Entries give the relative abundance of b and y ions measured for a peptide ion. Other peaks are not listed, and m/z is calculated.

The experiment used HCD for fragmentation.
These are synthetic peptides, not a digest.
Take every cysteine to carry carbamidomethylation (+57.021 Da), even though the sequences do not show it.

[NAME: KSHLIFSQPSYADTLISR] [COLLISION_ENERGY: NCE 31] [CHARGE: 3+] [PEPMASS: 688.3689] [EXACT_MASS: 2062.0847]
# m/e,Abund,assignment
175.119,41,y1
216.134,9,b2
262.151,19,y2
353.193,9,b3
363.719,10,b6^2+
375.235,23,y3
407.235,7,b7^2+
466.277,15,b4
471.264,19,b8^2+
488.319,19,y4
561.793,48,y10^2+
563.306,9,b10^2+
579.361,35,b5
589.367,60,y5
680.356,7,b12^2+
704.394,79,y6
726.430,23,b6
775.431,91,y7
813.462,20,b7
901.478,7,b16^2+
938.494,76,y8
941.520,56,b8
1025.526,53,y9
1122.579,100,y10

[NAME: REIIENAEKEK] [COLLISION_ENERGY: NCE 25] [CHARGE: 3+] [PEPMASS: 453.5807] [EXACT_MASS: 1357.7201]
# m/e,Abund,assignment
147.113,11,y1
200.121,1,b3^2+
202.629,5,y3^2+
256.663,7,b4^2+
267.150,2,y4^2+
276.155,7,y2
286.151,6,b2
302.669,14,y5^2+
321.184,10,b5^2+
359.690,36,y6^2+
378.206,4,b6^2+
399.235,100,b3
404.250,13,y3
413.725,7,b7^2+
424.211,12,y7^2+
480.753,3,y8^2+
512.319,95,b4
533.293,38,y4
537.295,1,y9^2+
542.293,1,b9^2+
601.817,1,y10^2+
604.330,33,y5
606.815,21,b10^2+
641.362,53,b5
718.373,36,y6
755.405,22,b6
826.442,4,b7
847.416,14,y7
955.484,7,b8
960.500,1,y8
1083.579,1,b9

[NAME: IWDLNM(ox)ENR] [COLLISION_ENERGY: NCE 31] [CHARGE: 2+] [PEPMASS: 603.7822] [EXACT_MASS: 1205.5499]
# m/e,Abund,assignment
175.119,6,y1
289.162,5,y2
300.171,41,b2
415.198,31,b3
418.204,6,y3
454.201,1,y7^2+
528.282,5,b4
547.240,33,y8^2+
565.240,7,y4
642.325,1,b5
679.283,28,y5
792.367,25,y6
907.394,100,y7
1093.473,16,y8

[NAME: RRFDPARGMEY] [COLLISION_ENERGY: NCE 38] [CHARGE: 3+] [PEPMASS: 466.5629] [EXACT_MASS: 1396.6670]
# m/e,Abund,assignment
157.108,7,b2^2+
182.081,7,y1
230.643,2,b3^2+
288.156,100,b4^2+
311.124,1,y2
313.210,2,b2
372.201,1,b6^2+
460.278,1,b3
575.305,3,b4
655.287,1,y5
726.324,1,y6
823.377,35,y7

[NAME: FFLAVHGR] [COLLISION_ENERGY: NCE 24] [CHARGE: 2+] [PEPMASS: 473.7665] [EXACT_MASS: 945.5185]
# m/e,Abund,assignment
175.119,2,y1
232.140,9,y2
234.638,3,y4^2+
270.156,6,y5^2+
295.144,63,b2
326.698,47,y6^2+
369.199,25,y3
400.232,22,y7^2+
408.228,18,b3
468.268,35,y4
479.265,9,b4
539.305,68,y5
578.334,2,b5
652.389,100,y6
715.393,2,b6
772.414,1,b7
799.457,11,y7

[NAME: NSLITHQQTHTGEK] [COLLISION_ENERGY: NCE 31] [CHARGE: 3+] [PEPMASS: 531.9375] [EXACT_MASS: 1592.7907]
# m/e,Abund,assignment
147.113,8,y1
202.082,17,b2
286.145,1,y5^2+
315.166,15,b3
333.177,6,y3
428.250,1,b4
434.225,10,y4
464.728,1,y8^2+
512.265,11,b9^2+
533.257,39,y9^2+
571.283,7,y5
583.781,66,y10^2+
631.318,12,b11^2+
640.323,100,y11^2+
672.331,11,y6
696.865,56,y12^2+
724.350,2,b13^2+
740.381,46,y13^2+
800.390,8,y7
928.448,13,y8
1065.507,4,y9
1166.555,3,y10

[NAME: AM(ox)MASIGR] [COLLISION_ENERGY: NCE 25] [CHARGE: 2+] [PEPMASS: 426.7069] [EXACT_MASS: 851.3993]
# m/e,Abund,assignment
175.119,6,y1
219.080,36,b2
232.140,4,y2
252.150,5,y5^2+
317.671,1,y6^2+
345.224,4,y3
350.120,9,b3
391.188,14,y7^2+
421.157,2,b4
432.257,23,y4
503.294,37,y5
634.334,100,y6
781.370,1,y7

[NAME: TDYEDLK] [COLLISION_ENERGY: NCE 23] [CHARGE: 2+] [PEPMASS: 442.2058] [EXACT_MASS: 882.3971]
# m/e,Abund,assignment
147.113,12,y1
217.082,74,b2
260.197,36,y2
334.169,5,y5^2+
375.224,9,y3
380.145,5,b3
391.682,3,y6^2+
504.266,20,y4
509.188,2,b4
624.215,7,b5
667.330,100,y5
782.357,34,y6

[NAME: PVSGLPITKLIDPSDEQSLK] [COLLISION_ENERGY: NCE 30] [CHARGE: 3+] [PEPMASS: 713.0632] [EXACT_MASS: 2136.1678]
# m/e,Abund,assignment
147.113,13,y1
197.128,51,b2
284.160,17,b3
341.182,20,b4
347.229,4,y3
452.225,17,y8^2+
454.266,32,b5
475.287,5,y4
503.818,15,b10^2+
551.319,6,b6
604.330,12,y5
617.874,11,b12^2+
664.403,8,b7
686.870,4,y12^2+
737.393,5,y13^2+
765.451,6,b8
842.462,61,y15^2+
893.545,7,b9
903.442,100,y8
927.515,29,y17^2+
971.031,78,y18^2+
1018.469,36,y9
1020.565,22,y19^2+
1131.553,28,y10
1244.637,21,y11
1473.780,7,y13

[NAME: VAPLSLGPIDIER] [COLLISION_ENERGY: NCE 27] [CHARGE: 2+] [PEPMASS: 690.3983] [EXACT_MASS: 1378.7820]
# m/e,Abund,assignment
171.113,5,b2
175.119,4,y1
268.166,6,b3
304.162,1,y2
381.250,3,b4
417.246,4,y3
468.282,6,b5
500.277,2,y9^2+
532.273,3,y4
581.366,4,b6
605.346,100,y11^2+
638.387,2,b7
640.864,8,y12^2+
742.409,22,y6
799.431,47,y7
912.515,16,y8
999.547,32,y9
1112.631,6,y10
1209.684,6,y11

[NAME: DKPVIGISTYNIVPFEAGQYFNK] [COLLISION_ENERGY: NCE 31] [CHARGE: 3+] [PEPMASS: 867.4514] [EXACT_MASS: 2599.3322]
# m/e,Abund,assignment
147.113,9,y1
261.156,9,y2
341.182,9,b3
408.224,5,y3
440.250,8,b4
553.334,9,b5
571.287,9,y4
594.817,27,b11^2+
600.788,31,y10^2+
610.356,12,b6
650.322,4,y11^2+
651.359,10,b12^2+
723.440,18,b7
749.419,4,b14^2+
756.367,12,y6
827.405,13,y7
956.447,13,y8
1074.583,6,b10
1103.516,10,y9
1188.626,22,b11
1200.568,100,y10
1299.637,9,y11
1301.710,9,b12
1400.778,11,b13

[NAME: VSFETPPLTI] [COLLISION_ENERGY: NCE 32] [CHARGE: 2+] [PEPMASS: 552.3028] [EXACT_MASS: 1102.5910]
# m/e,Abund,assignment
132.102,9,y1
187.108,100,b2
233.150,17,y2
334.176,6,b3
463.219,10,b4
540.339,29,y5
564.266,7,b5

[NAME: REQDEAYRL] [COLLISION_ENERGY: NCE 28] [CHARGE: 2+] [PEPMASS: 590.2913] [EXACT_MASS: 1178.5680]
# m/e,Abund,assignment
132.102,4,y1
286.151,8,b2
414.210,4,b3
522.303,22,y4
524.744,56,b8^2+
529.237,100,b4
651.346,90,y5
658.279,33,b5
729.316,31,b6
892.380,29,b7
894.432,11,y7
1023.474,15,y8